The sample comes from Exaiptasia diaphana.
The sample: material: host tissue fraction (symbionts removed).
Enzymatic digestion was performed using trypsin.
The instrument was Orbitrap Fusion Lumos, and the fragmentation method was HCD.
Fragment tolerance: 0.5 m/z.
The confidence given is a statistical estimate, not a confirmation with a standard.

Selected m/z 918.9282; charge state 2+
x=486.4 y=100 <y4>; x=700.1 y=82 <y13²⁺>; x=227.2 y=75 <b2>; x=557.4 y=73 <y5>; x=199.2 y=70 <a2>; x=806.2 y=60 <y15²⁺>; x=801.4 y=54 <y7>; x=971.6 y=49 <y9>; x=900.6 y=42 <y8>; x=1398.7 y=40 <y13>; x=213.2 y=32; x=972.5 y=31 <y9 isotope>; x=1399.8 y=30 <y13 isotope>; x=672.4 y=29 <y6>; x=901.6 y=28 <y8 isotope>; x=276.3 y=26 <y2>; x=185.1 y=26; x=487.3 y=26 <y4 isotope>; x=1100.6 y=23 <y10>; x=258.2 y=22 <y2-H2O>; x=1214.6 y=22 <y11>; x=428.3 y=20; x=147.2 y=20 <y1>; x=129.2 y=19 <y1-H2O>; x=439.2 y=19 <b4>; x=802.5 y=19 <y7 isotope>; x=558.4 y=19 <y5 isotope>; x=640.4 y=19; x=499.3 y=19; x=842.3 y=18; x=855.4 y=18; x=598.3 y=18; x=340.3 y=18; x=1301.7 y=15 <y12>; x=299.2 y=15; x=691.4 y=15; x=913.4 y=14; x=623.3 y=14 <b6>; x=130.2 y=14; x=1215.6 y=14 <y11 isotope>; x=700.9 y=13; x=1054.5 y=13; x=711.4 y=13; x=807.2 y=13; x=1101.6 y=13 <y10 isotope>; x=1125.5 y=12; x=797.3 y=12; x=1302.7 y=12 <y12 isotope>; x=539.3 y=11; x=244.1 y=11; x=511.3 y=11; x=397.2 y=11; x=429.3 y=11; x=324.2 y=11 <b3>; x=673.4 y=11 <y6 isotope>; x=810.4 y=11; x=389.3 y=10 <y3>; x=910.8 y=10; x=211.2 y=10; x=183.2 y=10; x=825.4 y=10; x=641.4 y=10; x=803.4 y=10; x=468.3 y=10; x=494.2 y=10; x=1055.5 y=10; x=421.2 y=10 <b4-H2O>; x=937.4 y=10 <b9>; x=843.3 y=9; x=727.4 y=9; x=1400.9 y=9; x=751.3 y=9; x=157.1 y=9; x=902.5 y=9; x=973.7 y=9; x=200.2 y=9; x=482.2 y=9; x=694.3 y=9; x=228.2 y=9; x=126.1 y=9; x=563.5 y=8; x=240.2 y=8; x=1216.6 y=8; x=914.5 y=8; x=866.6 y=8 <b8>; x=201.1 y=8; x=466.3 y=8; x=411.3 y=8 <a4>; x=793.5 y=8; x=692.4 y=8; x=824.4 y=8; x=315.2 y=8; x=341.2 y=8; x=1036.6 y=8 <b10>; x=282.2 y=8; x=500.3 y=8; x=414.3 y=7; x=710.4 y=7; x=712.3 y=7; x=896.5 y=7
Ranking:
1) PEPDPSNEAVEDAPLEK (99%)
Precursor mass error: -0.4 ppm
Explained intensity: 61%
Backbone bonds with an ion: 15 of 16
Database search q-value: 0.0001